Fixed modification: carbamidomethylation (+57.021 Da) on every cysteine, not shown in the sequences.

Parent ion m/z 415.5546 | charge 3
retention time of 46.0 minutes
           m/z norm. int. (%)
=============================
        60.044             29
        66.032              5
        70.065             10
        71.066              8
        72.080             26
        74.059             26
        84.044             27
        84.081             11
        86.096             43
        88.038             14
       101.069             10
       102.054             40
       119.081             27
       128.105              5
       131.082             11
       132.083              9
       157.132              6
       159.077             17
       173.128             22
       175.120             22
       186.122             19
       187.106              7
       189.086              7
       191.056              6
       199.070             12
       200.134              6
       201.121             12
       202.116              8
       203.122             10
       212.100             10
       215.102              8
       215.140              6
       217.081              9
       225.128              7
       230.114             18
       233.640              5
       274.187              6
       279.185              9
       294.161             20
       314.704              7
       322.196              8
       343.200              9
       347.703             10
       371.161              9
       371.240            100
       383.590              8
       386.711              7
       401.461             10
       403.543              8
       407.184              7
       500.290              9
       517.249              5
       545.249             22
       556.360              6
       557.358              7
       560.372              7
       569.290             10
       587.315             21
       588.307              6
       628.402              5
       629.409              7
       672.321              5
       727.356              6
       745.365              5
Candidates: {"TQLSDLSEPVR": "firm"}
Modifications: none
Molecular formula: C52H89N15O20
Bonds covered: 8 of 10
Observed mass: 1243.642 Da
Order not fixed by the main ion series: T1-Q2, S4-D5
Peak annotations: imm. S (60.044); imm. P (70.065); imm. V (72.080); a1 (74.059); imm. E-H2O (84.044); imm. L/I (86.096); imm. D (88.038); imm. E (102.054); internal-LS-CO (173.128); y1 (175.120); y3++ (186.122); internal-SE-CO (189.086); internal-SE-H2O (199.070); internal-LS (201.121); a2 (202.116); b2-H2O (212.100); internal-SE (217.081); b2 (230.114); y2 (274.187); y5++ (294.161); b3 (343.200); y3 (371.240); y4 (500.290); b5 (545.249); y5 (587.315); b7-H2O (727.356); b7 (745.365)

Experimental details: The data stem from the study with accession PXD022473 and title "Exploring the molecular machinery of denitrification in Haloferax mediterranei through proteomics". Taxonomy: Haloferax mediterranei ATCC 33500. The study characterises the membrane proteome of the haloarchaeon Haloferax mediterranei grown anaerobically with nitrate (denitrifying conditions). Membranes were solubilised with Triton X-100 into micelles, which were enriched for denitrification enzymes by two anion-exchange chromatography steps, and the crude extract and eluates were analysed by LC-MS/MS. Experimental condition: strain: R-4 (ATCC 33500); material: membrane fraction (detergent micelles); genotype: wild type; treatment: anaerobic with 50 mM nitrate (denitrifying); time: 6 days anaerobic incubation; medium: 20% salt water with 0.5% yeast extract; extract: Triton X-100 solubilised membrane proteins; method: reversed-phase peptide LC, positive ESI QTOF, Auto MS/MS. Proteins were digested with trypsin. Tandem mass spectra were obtained by CID.